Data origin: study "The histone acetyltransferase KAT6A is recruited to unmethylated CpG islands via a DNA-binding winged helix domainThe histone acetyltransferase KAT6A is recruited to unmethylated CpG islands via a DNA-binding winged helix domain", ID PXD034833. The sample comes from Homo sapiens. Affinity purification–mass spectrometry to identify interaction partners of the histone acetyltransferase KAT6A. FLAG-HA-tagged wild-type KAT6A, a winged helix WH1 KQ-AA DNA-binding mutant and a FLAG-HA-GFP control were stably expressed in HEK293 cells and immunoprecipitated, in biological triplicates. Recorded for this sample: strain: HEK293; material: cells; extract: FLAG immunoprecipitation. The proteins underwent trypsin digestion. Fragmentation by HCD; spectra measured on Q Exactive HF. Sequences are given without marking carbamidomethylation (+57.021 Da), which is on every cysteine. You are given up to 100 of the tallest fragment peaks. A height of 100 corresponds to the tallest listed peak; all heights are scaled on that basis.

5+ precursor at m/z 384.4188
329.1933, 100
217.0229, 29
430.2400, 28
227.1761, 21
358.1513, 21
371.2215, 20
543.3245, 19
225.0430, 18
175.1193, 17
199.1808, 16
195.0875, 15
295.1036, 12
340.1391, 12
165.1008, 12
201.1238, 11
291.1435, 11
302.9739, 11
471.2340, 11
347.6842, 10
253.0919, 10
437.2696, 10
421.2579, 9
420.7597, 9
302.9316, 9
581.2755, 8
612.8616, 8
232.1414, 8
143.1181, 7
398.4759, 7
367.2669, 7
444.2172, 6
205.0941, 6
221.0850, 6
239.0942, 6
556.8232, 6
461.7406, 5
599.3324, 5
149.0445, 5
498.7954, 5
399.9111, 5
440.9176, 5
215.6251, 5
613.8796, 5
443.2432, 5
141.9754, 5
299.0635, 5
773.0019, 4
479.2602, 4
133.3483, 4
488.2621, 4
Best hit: HGYIKGIVKDIIHDPGR
Estimated confidence: almost certain, 99%
Molecular formula: C87H140N26O23 | Precursor mass error: -0.4 ppm | Bond coverage: 11 of 16 | Source protein: Large ribosomal subunit protein uL2 (RPL8, P62917) | Protein's organism: Homo sapiens
Fragment annotation: 329.1933: y3, 227.1761: internal II, 358.1513: b3, 175.1193: y1, 199.1808: internal II-CO, 195.0875: b2, 340.1391: b3-H2O, 165.1008: y3++, 291.1435: y5++, 471.2340: b4, 347.6842: y6++, 253.0919: internal HD, 581.2755: y5, 612.8616: b11++, 232.1414: y2, 444.2172: y4, 461.7406: y8++, 599.3324: b5, 498.7954: b9++, 443.2432: a4, 479.2602: internal DIIH